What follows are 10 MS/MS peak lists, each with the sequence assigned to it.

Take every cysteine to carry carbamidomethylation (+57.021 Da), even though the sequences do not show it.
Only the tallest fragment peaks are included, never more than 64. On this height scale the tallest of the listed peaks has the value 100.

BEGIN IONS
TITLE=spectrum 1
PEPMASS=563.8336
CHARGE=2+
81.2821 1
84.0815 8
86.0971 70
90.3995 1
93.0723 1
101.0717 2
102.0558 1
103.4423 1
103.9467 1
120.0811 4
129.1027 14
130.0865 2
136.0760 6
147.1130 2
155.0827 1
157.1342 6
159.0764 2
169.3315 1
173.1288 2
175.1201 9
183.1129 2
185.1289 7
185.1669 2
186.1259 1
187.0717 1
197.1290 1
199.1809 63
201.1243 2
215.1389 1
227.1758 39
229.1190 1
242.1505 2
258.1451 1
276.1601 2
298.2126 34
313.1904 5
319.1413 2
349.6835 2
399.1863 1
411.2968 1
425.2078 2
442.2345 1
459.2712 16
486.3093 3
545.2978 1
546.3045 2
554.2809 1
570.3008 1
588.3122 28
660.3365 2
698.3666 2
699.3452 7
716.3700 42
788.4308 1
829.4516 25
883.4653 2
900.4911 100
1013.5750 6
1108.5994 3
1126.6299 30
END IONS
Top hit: IIALQEGGGLR (confidence 0.99)
Assignments:
| m/z | ion |
|---|---|
| 175.12 | y1 |
| 459.27 | y5 |
| 588.31 | y6 |
| 716.37 | y7 |
| 829.45 | y8 |
| 900.49 | y9 |
| 1013.58 | y10 |
| 227.18 | b2 |
| 298.21 | b3 |
| 411.30 | b4 |
| 570.30 | y6-H2O |
| 699.35 | y7-NH3 |
| 349.68 | y7-H2O 2+ |
| 883.47 | y9-NH3 |
| 199.18 | a2 |
| 157.13 | internal IA-CO |
| 159.08 | internal EG-CO |
| 185.13 | internal IA |
| 187.07 | internal EG |
| 242.15 | internal LQ |
| 313.19 | internal ALQ |
| 86.10 | Imm-L/I |
| 101.07 | Imm-Q |
| 102.06 | Imm-E |

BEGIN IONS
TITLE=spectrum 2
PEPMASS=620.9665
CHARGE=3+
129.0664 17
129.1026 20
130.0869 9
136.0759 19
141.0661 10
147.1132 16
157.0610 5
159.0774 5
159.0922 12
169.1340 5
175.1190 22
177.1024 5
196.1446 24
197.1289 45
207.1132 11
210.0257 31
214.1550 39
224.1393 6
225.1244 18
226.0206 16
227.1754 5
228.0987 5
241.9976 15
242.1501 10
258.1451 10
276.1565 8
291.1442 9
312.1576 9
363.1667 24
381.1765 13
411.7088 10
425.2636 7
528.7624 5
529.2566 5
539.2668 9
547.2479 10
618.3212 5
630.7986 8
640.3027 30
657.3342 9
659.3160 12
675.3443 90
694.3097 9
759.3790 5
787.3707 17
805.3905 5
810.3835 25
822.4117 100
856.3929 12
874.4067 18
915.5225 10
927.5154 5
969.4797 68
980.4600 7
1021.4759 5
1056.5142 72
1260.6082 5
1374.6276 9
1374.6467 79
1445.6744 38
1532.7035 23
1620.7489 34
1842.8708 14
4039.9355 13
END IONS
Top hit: QLSSAGGGFSFFGGREEK (confidence 0.99)
Assignments:
| m/z | ion |
|---|---|
| 147.11 | y1 |
| 276.16 | y2 |
| 618.32 | y5 |
| 675.34 | y6 |
| 822.41 | y7 |
| 411.71 | y7 2+ |
| 969.48 | y8 |
| 1056.51 | y9 |
| 528.76 | y9 2+ |
| 1260.61 | y11 |
| 630.80 | y11 2+ |
| 659.32 | y12 2+ |
| 1374.65 | y13 |
| 1445.67 | y14 |
| 1532.70 | y15 |
| 810.38 | y16 2+ |
| 242.15 | b2 |
| 805.39 | b9 |
| 129.10 | y1-H2O |
| 130.09 | y1-NH3 |
| 258.15 | y2-H2O |
| 657.33 | y6-H2O |
| 224.14 | b2-H2O |
| 225.12 | b2-NH3 |
| 312.16 | b3-NH3 |
| 640.30 | b8-H2O |
| 787.37 | b9-H2O |
| 874.41 | b10-H2O |
| 1021.48 | b11-H2O |
| 214.16 | a2 |
| 129.07 | internal AG |
| 141.07 | internal SA-H2O |
| 159.08 | internal SA |

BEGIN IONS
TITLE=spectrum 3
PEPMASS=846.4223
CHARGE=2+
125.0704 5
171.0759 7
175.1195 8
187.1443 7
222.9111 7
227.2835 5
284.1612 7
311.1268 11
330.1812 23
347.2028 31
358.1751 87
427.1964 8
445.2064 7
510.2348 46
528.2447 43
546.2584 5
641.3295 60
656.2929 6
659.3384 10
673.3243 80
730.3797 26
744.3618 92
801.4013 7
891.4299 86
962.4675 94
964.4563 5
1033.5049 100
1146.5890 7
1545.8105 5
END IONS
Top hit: [-17.0265]-QFVSTLAAFAPNDTAR (confidence 0.99)
Assignments:
| m/z | ion |
|---|---|
| 175.12 | y1 |
| 347.20 | y3 |
| 673.32 | y6 |
| 744.36 | y7 |
| 891.43 | y8 |
| 962.47 | y9 |
| 1033.50 | y10 |
| 1146.59 | y11 |
| 358.18 | b3 |
| 445.21 | b4 |
| 546.26 | b5 |
| 659.34 | b6 |
| 730.38 | b7 |
| 656.29 | y6-NH3 |
| 427.20 | b4-H2O |
| 528.24 | b5-H2O |
| 641.33 | b6-H2O |
| 330.18 | a3 |

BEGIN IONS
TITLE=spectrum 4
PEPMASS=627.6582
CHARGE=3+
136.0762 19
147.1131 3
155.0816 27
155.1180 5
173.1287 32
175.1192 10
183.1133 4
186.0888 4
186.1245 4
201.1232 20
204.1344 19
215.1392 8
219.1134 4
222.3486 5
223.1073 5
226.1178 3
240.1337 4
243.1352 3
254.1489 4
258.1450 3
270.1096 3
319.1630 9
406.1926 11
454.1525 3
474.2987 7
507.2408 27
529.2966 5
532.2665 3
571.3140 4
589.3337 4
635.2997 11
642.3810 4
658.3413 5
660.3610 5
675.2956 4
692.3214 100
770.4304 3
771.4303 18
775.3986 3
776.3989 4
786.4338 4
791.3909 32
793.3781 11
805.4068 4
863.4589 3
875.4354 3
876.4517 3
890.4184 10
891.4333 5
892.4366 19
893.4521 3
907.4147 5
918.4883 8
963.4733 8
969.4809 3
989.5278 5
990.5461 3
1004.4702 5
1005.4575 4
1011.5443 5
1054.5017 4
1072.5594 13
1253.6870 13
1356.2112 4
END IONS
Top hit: LSAEKLEFATVGQTSDGK (confidence 0.99)
Assignments:
| m/z | ion |
|---|---|
| 147.11 | y1 |
| 204.13 | y2 |
| 319.16 | y3 |
| 406.19 | y4 |
| 507.24 | y5 |
| 635.30 | y6 |
| 692.32 | y7 |
| 791.39 | y8 |
| 892.44 | y9 |
| 963.47 | y10 |
| 805.41 | y15 2+ |
| 201.12 | b2 |
| 529.30 | b5 |
| 642.38 | b6 |
| 771.43 | b7 |
| 918.49 | b8 |
| 989.53 | b9 |
| 186.12 | y2-H2O |
| 675.30 | y7-NH3 |
| 875.44 | y17-H2O 2+ |
| 183.11 | b2-H2O |
| 254.15 | b3-H2O |
| 1072.56 | b10-H2O |
| 173.13 | a2 |
| 186.09 | internal GQ |
| 215.14 | internal LE-CO |
| 219.11 | internal FA |
| 240.13 | internal EK-H2O |
| 243.14 | internal LE |
| 258.15 | internal EK |

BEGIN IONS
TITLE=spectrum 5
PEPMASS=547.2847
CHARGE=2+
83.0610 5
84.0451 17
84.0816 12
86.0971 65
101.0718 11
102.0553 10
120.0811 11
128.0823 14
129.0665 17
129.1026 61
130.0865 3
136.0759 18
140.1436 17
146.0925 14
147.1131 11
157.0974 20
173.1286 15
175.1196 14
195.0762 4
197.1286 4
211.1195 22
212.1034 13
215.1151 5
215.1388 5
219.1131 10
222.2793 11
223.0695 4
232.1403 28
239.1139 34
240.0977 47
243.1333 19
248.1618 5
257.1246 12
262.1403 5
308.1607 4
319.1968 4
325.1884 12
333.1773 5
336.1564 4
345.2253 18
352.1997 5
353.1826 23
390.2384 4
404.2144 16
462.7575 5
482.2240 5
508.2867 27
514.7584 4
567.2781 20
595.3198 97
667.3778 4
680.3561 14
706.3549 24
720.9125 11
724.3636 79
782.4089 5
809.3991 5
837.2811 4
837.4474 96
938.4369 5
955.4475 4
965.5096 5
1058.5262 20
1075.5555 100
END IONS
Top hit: QQLESYIGR (confidence 0.99)
Assignments:
| m/z | ion |
|---|---|
| 175.12 | y1 |
| 232.14 | y2 |
| 345.23 | y3 |
| 508.29 | y4 |
| 595.32 | y5 |
| 724.36 | y6 |
| 837.45 | y7 |
| 965.51 | y8 |
| 257.12 | b2 |
| 215.12 | y2-NH3 |
| 706.35 | y6-H2O |
| 239.11 | b2-H2O |
| 240.10 | b2-NH3 |
| 352.20 | b3-H2O |
| 353.18 | b3-NH3 |
| 482.22 | b4-NH3 |
| 101.07 | a1 |
| 215.14 | internal LE-CO |
| 243.13 | internal LE |
| 84.05 | Imm-E-H2O |
| 86.10 | Imm-L/I |
| 102.06 | Imm-E |
| 136.08 | Imm-Y |

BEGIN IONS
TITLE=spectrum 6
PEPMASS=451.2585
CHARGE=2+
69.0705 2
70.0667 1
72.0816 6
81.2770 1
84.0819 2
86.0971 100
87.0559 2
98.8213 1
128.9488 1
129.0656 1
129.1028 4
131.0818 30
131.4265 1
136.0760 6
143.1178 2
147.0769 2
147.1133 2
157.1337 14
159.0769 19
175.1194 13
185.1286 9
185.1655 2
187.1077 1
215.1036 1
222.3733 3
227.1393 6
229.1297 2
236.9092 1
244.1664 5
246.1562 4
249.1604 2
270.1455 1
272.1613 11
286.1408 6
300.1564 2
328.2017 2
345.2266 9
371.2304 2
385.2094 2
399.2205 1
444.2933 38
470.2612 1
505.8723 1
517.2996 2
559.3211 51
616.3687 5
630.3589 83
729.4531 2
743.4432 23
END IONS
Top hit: SAIADVVAR (confidence 0.99)
Assignments:
| m/z | ion |
|---|---|
| 175.12 | y1 |
| 246.16 | y2 |
| 345.23 | y3 |
| 444.29 | y4 |
| 559.32 | y5 |
| 630.36 | y6 |
| 743.44 | y7 |
| 159.08 | b2 |
| 272.16 | b3 |
| 229.13 | y2-NH3 |
| 328.20 | y3-NH3 |
| 131.08 | a2 |
| 244.17 | a3 |
| 157.13 | internal AI-CO |
| 185.13 | internal AI |
| 187.11 | internal DV-CO |
| 215.10 | internal DV |
| 286.14 | internal ADV |
| 300.16 | internal IAD |
| 385.21 | internal ADVV |
| 72.08 | Imm-V |
| 86.10 | Imm-L/I |

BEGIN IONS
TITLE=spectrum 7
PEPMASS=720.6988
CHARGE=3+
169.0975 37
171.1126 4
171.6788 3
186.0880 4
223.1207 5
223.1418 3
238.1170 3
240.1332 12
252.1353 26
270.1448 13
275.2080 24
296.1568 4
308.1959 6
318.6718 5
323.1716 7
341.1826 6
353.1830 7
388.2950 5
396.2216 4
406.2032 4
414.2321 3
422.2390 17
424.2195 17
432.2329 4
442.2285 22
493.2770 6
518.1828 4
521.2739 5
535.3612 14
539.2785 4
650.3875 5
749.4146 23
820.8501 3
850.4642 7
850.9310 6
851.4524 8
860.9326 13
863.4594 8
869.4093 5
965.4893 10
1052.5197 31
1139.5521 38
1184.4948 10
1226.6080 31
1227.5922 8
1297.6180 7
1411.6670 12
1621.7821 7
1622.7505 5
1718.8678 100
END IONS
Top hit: APATTPPINASSSDEADFIKK (confidence 0.98)
Assignments:
| m/z | ion |
|---|---|
| 275.21 | y2 |
| 388.30 | y3 |
| 535.36 | y4 |
| 650.39 | y5 |
| 850.46 | y7 |
| 965.49 | y8 |
| 1052.52 | y9 |
| 1139.55 | y10 |
| 1226.61 | y11 |
| 1297.62 | y12 |
| 1411.67 | y13 |
| 1621.78 | y15 |
| 1718.87 | y16 |
| 169.10 | b2 |
| 240.13 | b3 |
| 341.18 | b4 |
| 442.23 | b5 |
| 539.28 | b6 |
| 749.41 | b8 |
| 863.46 | b9 |
| 850.93 | y16-H2O 2+ |
| 323.17 | b4-H2O |
| 424.22 | b5-H2O |
| 521.27 | b6-H2O |
| 414.23 | a5 |
| 186.09 | internal NA |
| 252.14 | internal PAT-H2O |
| 270.14 | internal PAT |
| 308.20 | internal PPI |
| 396.22 | internal PINA |
| 422.24 | internal PPIN |
| 493.28 | internal PPINA |

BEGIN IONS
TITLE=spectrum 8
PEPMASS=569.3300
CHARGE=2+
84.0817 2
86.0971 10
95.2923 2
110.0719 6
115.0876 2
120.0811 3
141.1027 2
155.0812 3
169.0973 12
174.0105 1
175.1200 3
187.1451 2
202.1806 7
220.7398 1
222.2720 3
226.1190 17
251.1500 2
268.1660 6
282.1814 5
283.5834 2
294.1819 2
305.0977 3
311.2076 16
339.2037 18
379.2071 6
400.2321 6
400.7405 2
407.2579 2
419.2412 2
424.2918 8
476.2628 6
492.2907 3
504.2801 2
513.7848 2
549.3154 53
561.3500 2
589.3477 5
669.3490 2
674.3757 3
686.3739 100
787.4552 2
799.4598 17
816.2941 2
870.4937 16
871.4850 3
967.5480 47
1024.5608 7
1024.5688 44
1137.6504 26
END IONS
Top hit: IGPALHGLFGR (confidence 0.99)
Assignments:
| m/z | ion |
|---|---|
| 175.12 | y1 |
| 379.21 | y3 |
| 492.29 | y4 |
| 549.32 | y5 |
| 686.37 | y6 |
| 799.46 | y7 |
| 400.23 | y7 2+ |
| 870.49 | y8 |
| 967.55 | y9 |
| 1024.57 | y10 |
| 268.17 | b3 |
| 339.20 | b4 |
| 589.35 | b6 |
| 669.35 | y6-NH3 |
| 504.28 | y10-NH3 2+ |
| 311.21 | a4 |
| 561.35 | a6 |
| 1137.65 | p |
| 141.10 | internal PA-CO |
| 155.08 | internal GP |
| 169.10 | internal PA |
| 226.12 | internal GPA |
| 251.15 | internal LH |
| 282.18 | internal PAL |
| 419.24 | internal PALH |
| 476.26 | internal PALHG |
| 86.10 | Imm-L/I |
| 110.07 | Imm-H |
| 120.08 | Imm-F |

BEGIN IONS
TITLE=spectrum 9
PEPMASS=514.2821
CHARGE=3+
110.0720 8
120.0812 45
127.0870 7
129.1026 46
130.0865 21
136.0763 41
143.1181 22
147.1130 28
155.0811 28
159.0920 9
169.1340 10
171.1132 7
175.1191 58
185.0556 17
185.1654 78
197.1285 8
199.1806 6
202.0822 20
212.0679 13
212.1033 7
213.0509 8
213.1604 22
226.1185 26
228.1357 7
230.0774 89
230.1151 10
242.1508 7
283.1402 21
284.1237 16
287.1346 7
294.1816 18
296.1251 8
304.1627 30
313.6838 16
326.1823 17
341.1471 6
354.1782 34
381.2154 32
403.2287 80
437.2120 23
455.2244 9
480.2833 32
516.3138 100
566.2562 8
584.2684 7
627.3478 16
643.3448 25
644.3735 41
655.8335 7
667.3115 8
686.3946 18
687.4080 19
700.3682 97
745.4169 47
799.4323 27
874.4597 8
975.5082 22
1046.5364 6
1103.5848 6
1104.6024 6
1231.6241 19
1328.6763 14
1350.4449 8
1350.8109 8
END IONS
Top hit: LVPGAGATETQLVER (confidence 0.99)
Assignments:
| m/z | ion |
|---|---|
| 175.12 | y1 |
| 304.16 | y2 |
| 403.23 | y3 |
| 516.31 | y4 |
| 644.37 | y5 |
| 745.42 | y6 |
| 874.46 | y7 |
| 975.51 | y8 |
| 1046.54 | y9 |
| 1231.62 | y12 |
| 1328.68 | y13 |
| 213.16 | b2 |
| 287.13 | y2-NH3 |
| 627.35 | y5-NH3 |
| 313.68 | y5-H2O 2+ |
| 655.83 | y13-H2O 2+ |
| 185.17 | a2 |
| 212.10 | internal GAT-H2O |
| 226.12 | internal PGA |
| 230.12 | internal GAT |
| 283.14 | internal PGAG |
| 354.18 | internal PGAGA |
| 455.22 | internal PGAGAT |

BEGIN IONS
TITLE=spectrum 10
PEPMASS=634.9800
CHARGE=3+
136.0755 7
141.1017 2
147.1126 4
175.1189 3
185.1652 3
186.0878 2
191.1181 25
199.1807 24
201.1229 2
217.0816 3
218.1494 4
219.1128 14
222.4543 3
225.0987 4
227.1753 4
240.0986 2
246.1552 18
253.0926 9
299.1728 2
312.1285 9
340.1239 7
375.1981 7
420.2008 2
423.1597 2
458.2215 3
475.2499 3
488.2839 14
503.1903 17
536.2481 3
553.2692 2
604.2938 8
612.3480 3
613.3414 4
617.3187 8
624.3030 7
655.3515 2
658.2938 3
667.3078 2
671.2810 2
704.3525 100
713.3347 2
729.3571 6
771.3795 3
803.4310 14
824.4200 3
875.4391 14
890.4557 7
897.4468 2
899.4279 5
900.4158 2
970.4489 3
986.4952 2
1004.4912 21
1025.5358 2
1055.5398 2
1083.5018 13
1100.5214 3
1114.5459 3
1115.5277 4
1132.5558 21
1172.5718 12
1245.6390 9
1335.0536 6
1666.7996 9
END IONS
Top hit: FAQSSHIQNSVSELEAR (confidence 0.99)
Assignments:
| m/z | ion |
|---|---|
| 175.12 | y1 |
| 246.16 | y2 |
| 375.20 | y3 |
| 488.28 | y4 |
| 617.32 | y5 |
| 704.35 | y6 |
| 803.43 | y7 |
| 890.46 | y8 |
| 1004.49 | y9 |
| 1132.56 | y10 |
| 1245.64 | y11 |
| 219.11 | b2 |
| 658.29 | b6 |
| 771.38 | b7 |
| 899.43 | b8 |
| 1100.52 | b10 |
| 986.50 | y9-H2O |
| 1114.55 | y10-H2O |
| 1115.53 | y10-NH3 |
| 1666.80 | y15-H2O |
| 1083.50 | b10-NH3 |
| 191.12 | a2 |
| 217.08 | internal SE |
| 225.10 | internal SH |
| 312.13 | internal SSH |

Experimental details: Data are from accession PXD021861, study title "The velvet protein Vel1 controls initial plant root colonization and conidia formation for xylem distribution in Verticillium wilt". Sampled organism(s): Verticillium dahliae JR2. The digesting enzyme was trypsin. Measurements were performed with Q Exactive HF as the instrument. Multiply charged fragments may be listed at their singly charged m/z, since the data were charge-deconvoluted.